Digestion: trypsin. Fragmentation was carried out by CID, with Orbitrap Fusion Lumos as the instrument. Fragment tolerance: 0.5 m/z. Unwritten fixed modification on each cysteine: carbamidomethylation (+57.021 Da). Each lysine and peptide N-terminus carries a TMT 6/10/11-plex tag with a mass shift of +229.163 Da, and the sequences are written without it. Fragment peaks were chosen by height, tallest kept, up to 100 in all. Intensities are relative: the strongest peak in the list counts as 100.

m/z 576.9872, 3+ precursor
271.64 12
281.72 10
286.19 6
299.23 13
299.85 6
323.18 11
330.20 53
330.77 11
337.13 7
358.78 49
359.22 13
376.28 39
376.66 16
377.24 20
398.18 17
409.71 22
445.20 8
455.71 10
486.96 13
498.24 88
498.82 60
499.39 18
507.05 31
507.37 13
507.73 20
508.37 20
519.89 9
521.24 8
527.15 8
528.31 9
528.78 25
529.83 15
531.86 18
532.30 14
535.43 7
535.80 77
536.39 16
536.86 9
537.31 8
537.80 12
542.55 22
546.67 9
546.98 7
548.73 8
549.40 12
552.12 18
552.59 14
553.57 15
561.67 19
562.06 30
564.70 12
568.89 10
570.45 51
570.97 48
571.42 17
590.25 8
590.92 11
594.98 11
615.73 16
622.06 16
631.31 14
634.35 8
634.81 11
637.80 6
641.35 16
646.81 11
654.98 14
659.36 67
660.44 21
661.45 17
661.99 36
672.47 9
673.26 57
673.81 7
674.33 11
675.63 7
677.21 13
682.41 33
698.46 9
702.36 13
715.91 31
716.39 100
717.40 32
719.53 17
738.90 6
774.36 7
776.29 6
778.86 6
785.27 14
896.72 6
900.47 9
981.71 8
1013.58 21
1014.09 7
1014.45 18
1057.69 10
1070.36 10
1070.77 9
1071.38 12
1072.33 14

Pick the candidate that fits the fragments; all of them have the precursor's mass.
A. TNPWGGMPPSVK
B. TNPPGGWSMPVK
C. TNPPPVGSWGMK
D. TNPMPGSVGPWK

Choice D (TNPMPGSVGPWK). Matches among the b and y ions: 10 for A, 4 for B, 6 for C and 14 for D.

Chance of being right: 0.99
Peaks accounted for: y4 = 716.39, b8-H2O^2 = 498.24, b9^2 = 535.80, y3 = 659.36, b4 = 673.26, y3^2 = 330.20, y4^2 = 358.78, prec-H2O^3 = 570.97, y1 = 376.28, y4 13C = 717.40, b8^2 = 507.05, y2 = 562.06, y8^2 = 528.78, b8 = 1013.58, y3 13C = 660.44, y3-H2O = 641.35, b2 = 445.20